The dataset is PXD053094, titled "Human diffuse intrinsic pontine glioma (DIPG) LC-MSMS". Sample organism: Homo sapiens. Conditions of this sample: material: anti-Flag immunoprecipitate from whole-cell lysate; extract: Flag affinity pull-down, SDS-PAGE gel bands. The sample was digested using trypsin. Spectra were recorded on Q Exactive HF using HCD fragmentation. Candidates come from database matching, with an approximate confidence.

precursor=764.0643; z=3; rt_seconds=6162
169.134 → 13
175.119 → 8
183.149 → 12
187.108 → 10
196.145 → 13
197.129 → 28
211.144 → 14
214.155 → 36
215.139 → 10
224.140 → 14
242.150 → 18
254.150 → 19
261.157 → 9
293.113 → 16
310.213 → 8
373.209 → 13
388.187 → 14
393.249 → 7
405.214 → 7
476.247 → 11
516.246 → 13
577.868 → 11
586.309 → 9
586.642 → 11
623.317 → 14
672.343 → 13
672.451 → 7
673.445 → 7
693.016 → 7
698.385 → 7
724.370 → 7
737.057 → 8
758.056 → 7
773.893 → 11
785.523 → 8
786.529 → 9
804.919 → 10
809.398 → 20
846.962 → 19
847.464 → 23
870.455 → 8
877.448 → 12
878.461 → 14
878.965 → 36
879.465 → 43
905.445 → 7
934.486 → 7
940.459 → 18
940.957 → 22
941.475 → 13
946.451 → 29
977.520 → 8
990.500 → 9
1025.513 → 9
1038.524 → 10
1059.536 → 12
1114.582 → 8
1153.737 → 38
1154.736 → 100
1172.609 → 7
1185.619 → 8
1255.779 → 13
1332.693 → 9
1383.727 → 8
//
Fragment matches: 214.155 is a2+, 224.140 is b2-H2O+, 242.150 is b2+, 261.157 is y2+, 310.213 is int(PLV), 388.187 is b3-NH3+, 405.214 is b3+, 476.247 is y4+, 516.246 is b4-H2O+, 623.317 is y5+, 724.370 is y11++, 758.056 is p-H2O+++, 773.893 is y12++, 809.398 is y6+, 846.962 is y14-CH4SO++, 847.464 is y14-CH4SO++ isotope, 870.455 is y14-NH3++, 878.965 is y14++, 879.465 is y14++ isotope, 934.486 is y15-H2O++, 946.451 is y7+, 990.500 is b8+, 1059.536 is y8+, 1172.609 is y9+, 1383.727 is y11-CH4SO+
Candidates: {"QLYEPLVM[+15.9949]QLIHWFTNNK": "99%"}
Modifications: oxidation on M8 | Chemical formula: C107H160N26O28S | Precursor error: +4.1 ppm | Intensity explained: 41% | Bonds covered: 13 of 17 | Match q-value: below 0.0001 | Taxon: Homo sapiens | Measured neutral mass: 2289.171 Da | Residues the ladder does not order: Q1-L2, P5-L6, T15-N16, N17-K18